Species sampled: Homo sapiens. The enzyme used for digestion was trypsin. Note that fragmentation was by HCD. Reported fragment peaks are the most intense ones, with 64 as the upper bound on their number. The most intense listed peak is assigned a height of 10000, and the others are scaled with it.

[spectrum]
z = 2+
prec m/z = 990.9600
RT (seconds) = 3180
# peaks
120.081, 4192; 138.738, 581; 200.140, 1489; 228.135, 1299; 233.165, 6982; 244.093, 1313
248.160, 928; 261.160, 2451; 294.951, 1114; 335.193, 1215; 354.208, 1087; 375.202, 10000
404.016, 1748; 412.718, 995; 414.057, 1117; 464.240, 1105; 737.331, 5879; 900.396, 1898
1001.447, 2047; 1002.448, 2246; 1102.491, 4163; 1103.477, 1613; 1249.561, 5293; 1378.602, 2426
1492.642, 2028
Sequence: FINLNEFTTYGSEESTK at M+1
Est. probability: 0.80
Also possible: FINLN(deam)EFTTYGSEESTK 0.10
Either deamidation, or the instrument picked a heavier isotope.
Taxon: Homo sapiens
Interpreted peaks, assuming the first: y2 (248.16), y3 (335.19), y4 (464.24), y7 (737.33), y8 (900.40), y9 (1001.45), y10 (1102.49), y11 (1249.56), y12 (1378.60), y13 (1492.64), b2 (261.16), b3 (375.20), a2 (233.17), internal IN-CO (200.14), internal IN (228.14), internal NE (244.09), Imm-F (120.08), y9 iso1 (1002.45)